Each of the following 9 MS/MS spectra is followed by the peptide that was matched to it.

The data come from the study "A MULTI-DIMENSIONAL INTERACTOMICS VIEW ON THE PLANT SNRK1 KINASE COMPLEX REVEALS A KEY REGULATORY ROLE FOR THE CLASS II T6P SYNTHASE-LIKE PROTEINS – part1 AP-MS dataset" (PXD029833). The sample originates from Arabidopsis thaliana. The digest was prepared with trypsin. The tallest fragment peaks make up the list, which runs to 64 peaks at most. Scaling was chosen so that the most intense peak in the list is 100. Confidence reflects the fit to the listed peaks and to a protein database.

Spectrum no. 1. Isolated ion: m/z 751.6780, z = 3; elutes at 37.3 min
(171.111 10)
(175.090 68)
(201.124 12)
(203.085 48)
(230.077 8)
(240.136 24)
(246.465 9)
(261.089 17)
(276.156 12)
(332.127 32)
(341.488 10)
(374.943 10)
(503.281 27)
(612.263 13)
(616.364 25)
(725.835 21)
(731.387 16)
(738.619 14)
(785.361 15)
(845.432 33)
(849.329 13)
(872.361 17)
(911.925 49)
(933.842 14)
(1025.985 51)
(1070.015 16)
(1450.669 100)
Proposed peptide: AMEVDEKPTEDYNDIGGLEK - fairly high
Share of listed intensity explained: 78%; Cleavages seen: 9 of 19; Order not shown by the fragments: A1-M2, D5-K7, P8-Y12, G16-L18, E19-K20
Assigned peaks:
  171.111 int. IG
  175.090 a2
  203.085 b2
  230.077 int. ND
  261.089 int. ME
  276.156 y2
  332.127 b3
  503.281 y5
  616.364 y6
  725.835 y13(2+)
  731.387 y7
  785.361 b7-H2O
  845.432 y8
  911.925 y16(2+)
  1025.985 y18(2+)
  1450.669 y13

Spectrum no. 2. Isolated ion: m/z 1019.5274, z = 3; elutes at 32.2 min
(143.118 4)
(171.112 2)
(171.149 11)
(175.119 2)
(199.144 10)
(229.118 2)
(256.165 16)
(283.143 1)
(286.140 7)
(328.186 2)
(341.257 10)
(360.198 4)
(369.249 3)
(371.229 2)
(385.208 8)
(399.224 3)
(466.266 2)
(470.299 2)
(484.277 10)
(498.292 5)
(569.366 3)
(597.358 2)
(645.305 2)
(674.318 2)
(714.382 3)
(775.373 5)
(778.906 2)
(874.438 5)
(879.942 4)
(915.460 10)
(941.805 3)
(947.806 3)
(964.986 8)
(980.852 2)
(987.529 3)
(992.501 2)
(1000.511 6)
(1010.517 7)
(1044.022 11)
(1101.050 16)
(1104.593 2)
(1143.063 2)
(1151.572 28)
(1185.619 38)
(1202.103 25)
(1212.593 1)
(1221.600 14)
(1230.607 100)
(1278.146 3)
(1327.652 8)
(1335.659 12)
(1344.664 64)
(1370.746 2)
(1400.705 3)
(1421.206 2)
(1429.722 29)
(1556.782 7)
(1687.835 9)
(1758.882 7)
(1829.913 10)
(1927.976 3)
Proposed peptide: VVGIDLGTTNSAVAAMEGGKPTIVTNAEGQR - high
Share of listed intensity explained: 92%; Cleavages seen: 24 of 30; Order not shown by the fragments: G19-K20, P21-T22, N26-E28, G29-Q30
Assigned peaks:
  143.118 int. GI-CO
  171.112 int. GI
  171.149 a2
  175.119 y1
  199.144 b2
  229.118 int. ID
  256.165 b3
  286.140 int. GID
  341.257 a4
  360.198 y3
  369.249 b4
  385.208 int. VGID
  399.224 int. GIDL
  466.266 b5-H2O
  484.277 b5
  569.366 a6
  597.358 b6
  674.318 y6
  714.382 y14(2+)
  775.373 y7
  778.906 y15(2+)
  874.438 y8
  879.942 y17(2+)
  915.460 y18(2+)
  964.986 y19(2+)
  987.529 y9
  1000.511 y20(2+)
  1044.022 y21(2+)
  1101.050 y22(2+)
  1143.063 y23-NH3(2+)
  1151.572 y23(2+)
  1185.619 y11
  1202.103 y24(2+)
  1221.600 y25-H2O(2+)
  1230.607 y25(2+)
  1278.146 y26-H2O(2+)
  1335.659 y27-H2O(2+)
  1344.664 y27(2+)
  1370.746 y13
  1421.206 y29-NH3(2+)
  1429.722 y29(2+)
  1556.782 y15
  1687.835 y16
  1758.882 y17
  1829.913 y18

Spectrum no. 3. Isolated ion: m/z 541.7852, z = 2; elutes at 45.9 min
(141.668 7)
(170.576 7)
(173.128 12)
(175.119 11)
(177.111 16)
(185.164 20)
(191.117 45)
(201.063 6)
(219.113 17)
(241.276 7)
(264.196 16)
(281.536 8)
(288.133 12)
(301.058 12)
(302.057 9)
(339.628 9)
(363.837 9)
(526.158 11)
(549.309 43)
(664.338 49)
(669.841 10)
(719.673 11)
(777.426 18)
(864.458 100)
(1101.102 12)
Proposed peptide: AFSLDFNLR - high
Share of listed intensity explained: 62%; Cleavages seen: 5 of 8; Order not shown by the fragments: A1-F2, F6-L8
Assigned peaks:
  175.119 y1
  191.117 a2
  219.113 b2
  288.133 b3-H2O
  549.309 y4
  664.338 y5
  777.426 y6
  864.458 y7

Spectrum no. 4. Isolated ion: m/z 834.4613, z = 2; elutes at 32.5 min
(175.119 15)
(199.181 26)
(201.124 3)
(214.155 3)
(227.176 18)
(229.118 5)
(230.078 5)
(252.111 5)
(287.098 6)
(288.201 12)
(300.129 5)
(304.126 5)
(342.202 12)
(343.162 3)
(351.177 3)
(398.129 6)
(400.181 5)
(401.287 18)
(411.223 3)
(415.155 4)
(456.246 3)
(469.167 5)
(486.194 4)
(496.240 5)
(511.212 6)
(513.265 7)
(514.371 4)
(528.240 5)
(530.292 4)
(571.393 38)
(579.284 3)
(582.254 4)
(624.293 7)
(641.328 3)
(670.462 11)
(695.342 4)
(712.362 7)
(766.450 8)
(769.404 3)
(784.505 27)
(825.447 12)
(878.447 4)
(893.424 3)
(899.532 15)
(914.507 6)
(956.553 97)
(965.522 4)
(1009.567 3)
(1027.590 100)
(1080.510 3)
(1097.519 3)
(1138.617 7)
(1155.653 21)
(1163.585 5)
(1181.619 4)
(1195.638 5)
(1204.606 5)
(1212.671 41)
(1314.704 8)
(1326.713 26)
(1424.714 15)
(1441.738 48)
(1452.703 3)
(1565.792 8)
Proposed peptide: ILDNGQAGDNVGLLLR - high
Share of listed intensity explained: 85%; Cleavages seen: 14 of 15; Order not shown by the fragments: none
Assigned peaks:
  175.119 y1
  199.181 a2
  201.124 int. LD-CO
  227.176 b2
  229.118 int. LD
  230.078 int. DN
  287.098 int. DNG
  288.201 y2
  300.129 int. NGQ
  342.202 b3
  343.162 int. LDN
  400.181 int. LDNG
  401.287 y3
  415.155 int. DNGQ
  456.246 b4
  496.240 b5-NH3
  513.265 b5
  514.371 y4
  571.393 y5
  624.293 b6-NH3
  641.328 b6
  670.462 y6
  695.342 b7-NH3
  712.362 b7
  769.404 y15-NH3(2+)
  784.505 y7
  825.447 prec-H2O(2+)
  899.532 y8
  956.553 y9
  1027.590 y10
  1097.519 b11
  1138.617 y11-NH3
  1155.653 y11
  1195.638 y12-NH3
  1212.671 y12
  1326.713 y13
  1424.714 y14-NH3
  1441.738 y14

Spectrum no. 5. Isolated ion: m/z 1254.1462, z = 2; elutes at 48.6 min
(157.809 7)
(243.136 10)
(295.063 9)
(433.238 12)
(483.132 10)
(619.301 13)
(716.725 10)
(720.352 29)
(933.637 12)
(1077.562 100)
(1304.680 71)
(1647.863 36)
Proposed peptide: IELSSTTQTEINLPFITADASGAK - fairly high
Share of listed intensity explained: 85%; Cleavages seen: 7 of 23; Order not shown by the fragments: I1-E2, L3-Q8, T9-I11, N12-L13, P14-I16, A18-D19, A20-K24
Assigned peaks:
  243.136 b2
  433.238 y5
  619.301 y7
  720.352 y8
  1077.562 y11
  1304.680 y13
  1647.863 y16

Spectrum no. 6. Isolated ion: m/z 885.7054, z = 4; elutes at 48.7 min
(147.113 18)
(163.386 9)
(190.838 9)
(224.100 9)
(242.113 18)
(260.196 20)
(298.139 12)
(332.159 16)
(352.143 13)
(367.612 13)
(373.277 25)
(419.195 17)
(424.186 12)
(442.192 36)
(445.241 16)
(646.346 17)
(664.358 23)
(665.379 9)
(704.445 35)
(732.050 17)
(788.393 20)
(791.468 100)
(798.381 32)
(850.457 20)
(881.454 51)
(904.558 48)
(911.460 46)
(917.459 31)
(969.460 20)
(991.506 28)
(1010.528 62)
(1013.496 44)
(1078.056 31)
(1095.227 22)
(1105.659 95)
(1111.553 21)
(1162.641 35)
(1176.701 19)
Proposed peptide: SGPAEKPMIVVNYKGEDKEFSAEEISSMILIK - fairly high
Share of listed intensity explained: 58%; Cleavages seen: 13 of 31; Order not shown by the fragments: S1-P3, A4-E5, K6-M8, V11-K14, G15-A22, S27-I29
Assigned peaks:
  147.113 y1
  224.100 b3-H2O
  242.113 b3
  260.196 y2
  298.139 int. PAE
  373.277 y3
  419.195 int. ISSM
  424.186 b5-H2O
  442.192 b5
  704.445 y6
  791.468 y7
  798.381 b8
  881.454 prec-NH3(4+)
  904.558 y8
  911.460 b9
  1010.528 b10
  1013.496 y18(2+)
  1162.641 y10

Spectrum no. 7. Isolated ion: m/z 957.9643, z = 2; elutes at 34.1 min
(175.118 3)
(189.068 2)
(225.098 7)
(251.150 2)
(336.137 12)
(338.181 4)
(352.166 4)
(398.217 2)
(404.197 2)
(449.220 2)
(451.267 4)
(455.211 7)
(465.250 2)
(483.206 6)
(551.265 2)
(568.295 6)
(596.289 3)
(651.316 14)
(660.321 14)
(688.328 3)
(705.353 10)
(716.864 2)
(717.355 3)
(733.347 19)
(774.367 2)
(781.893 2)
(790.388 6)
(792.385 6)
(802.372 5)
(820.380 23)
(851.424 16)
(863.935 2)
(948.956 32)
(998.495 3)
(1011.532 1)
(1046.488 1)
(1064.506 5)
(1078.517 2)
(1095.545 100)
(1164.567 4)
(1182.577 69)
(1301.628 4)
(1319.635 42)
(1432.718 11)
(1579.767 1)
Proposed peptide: MGFFLHSPFPSSEIYR - high
Share of listed intensity explained: 95%; Cleavages seen: 11 of 15; Order not shown by the fragments: M1-G2, P10-E13
Assigned peaks:
  175.118 y1
  189.068 b2
  225.098 int. HS
  251.150 int. LH
  336.137 b3
  338.181 y2
  352.166 int. GFF
  398.217 int. FLH
  451.267 y3
  455.211 a4
  465.250 int. GFFL
  483.206 b4
  568.295 a5
  596.289 b5
  651.316 y11-H2O(2+)
  660.321 y11(2+)
  705.353 a6
  716.864 y12(2+)
  733.347 b6
  792.385 a7
  802.372 b7-H2O
  820.380 b7
  851.424 y7
  863.935 y14(2+)
  948.956 prec-H2O(2+)
  998.495 y8
  1046.488 b9-H2O
  1064.506 b9
  1078.517 y9-NH3
  1095.545 y9
  1164.567 y10-H2O
  1182.577 y10
  1301.628 y11-H2O
  1319.635 y11
  1432.718 y12

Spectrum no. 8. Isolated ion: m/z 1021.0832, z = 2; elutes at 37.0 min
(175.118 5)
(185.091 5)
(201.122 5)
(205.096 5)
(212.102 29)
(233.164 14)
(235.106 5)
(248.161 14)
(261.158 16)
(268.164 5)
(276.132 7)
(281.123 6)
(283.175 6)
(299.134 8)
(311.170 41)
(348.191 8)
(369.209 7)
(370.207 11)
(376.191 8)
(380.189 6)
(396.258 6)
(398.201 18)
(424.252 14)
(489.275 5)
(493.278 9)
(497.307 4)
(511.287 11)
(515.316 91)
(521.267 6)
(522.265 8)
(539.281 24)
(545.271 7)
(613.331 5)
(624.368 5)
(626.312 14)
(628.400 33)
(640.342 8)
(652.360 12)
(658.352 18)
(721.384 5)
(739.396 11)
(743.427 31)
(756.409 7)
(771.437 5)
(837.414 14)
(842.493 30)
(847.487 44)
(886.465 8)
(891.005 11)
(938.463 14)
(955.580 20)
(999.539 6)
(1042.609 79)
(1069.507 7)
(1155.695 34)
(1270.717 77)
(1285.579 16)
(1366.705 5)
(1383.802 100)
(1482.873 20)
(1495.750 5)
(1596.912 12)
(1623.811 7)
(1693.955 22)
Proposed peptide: IFSPNVLDISLVDLPGITK - high
Share of listed intensity explained: 81%; Cleavages seen: 14 of 18; Order not shown by the fragments: I1-F2, P15-I17, T18-K19
Assigned peaks:
  185.091 int. SP
  201.122 int. IS
  212.102 int. PN
  233.164 a2
  235.106 int. FS
  248.161 y2
  261.158 b2
  268.164 int. LPG
  281.123 int. SPN-H2O
  299.134 int. SPN
  311.170 int. PNV
  348.191 b3
  369.209 int. PGIT
  398.201 int. SPNV
  424.252 int. PNVL
  497.307 y5-H2O
  515.316 y5
  539.281 int. PNVLD
  628.400 y6
  640.342 b6-H2O
  652.360 int. PNVLDI
  658.352 b6
  743.427 y7
  771.437 b7
  842.493 y8
  847.487 y16(2+)
  886.465 b8
  891.005 y17(2+)
  955.580 y9
  999.539 b9
  1042.609 y10
  1155.695 y11
  1270.717 y12
  1383.802 y13
  1482.873 y14
  1596.912 y15
  1693.955 y16

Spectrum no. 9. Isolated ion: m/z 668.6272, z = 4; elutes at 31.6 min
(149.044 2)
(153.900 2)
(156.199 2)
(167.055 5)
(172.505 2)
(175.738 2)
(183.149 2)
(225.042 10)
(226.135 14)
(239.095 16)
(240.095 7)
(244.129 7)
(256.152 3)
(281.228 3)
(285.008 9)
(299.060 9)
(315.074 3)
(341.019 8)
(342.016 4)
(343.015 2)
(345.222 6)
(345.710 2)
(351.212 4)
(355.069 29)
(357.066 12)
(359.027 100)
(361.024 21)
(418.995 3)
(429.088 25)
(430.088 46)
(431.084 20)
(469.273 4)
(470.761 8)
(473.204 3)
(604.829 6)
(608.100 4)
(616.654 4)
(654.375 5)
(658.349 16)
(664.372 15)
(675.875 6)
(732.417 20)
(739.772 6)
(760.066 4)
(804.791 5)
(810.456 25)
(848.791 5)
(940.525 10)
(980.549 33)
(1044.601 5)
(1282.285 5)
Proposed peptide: KDPDKKPSVNVIQGPKPGKPTDLGR - fairly high
Share of listed intensity explained: 24%; Cleavages seen: 8 of 24; Order not shown by the fragments: K1-D2, P3-K5, P7-V11, Q13-K16, P17-K19, P20-D22, L23-R25
Assigned peaks:
  244.129 b2
  345.222 y3
  469.273 int. PDKK
  470.761 y9(2+)
  604.829 b11(2+)
  658.349 y6
  664.372 prec-NH3(4+)
  675.875 y13(2+)
  732.417 y14(2+)
  940.525 y9
  980.549 y19(2+)
  1044.601 y20(2+)